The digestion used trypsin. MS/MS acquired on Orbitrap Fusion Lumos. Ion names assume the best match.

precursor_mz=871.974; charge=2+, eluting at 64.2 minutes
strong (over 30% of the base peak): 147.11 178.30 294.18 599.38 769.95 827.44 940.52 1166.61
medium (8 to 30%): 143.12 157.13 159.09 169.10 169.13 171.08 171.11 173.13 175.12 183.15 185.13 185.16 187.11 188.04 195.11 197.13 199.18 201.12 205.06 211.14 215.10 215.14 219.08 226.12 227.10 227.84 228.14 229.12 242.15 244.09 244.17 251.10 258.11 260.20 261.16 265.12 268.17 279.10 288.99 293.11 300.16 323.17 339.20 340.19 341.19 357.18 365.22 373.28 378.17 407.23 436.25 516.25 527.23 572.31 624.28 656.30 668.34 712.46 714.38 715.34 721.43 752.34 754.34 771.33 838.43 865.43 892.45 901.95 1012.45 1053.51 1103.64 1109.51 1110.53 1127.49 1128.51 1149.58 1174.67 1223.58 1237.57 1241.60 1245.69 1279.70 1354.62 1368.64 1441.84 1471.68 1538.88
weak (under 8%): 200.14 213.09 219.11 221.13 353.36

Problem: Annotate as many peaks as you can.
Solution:
147.11 → y1
205.06 → b2
242.15 → internal VAA
260.20 → y2
268.17 → internal PVA
294.18 → internal PPV
339.20 → internal PVAA
365.22 → internal PPVA
373.28 → y3
436.25 → internal PPVAA
599.38 → y5
712.46 → y6
769.95 → y14++
1103.64 → y9
1174.67 → y10
1441.84 → y13
1538.88 → y14

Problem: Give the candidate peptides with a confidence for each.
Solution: GM(+15.99)PPVAAYLN(+0.98)IPEIIK
Posterior probability: 0.95

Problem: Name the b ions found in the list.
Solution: b2.

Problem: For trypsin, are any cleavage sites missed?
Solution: None.

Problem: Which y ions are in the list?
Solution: y1, y2, y3, y5, y6, y9, y10, y13 and y14.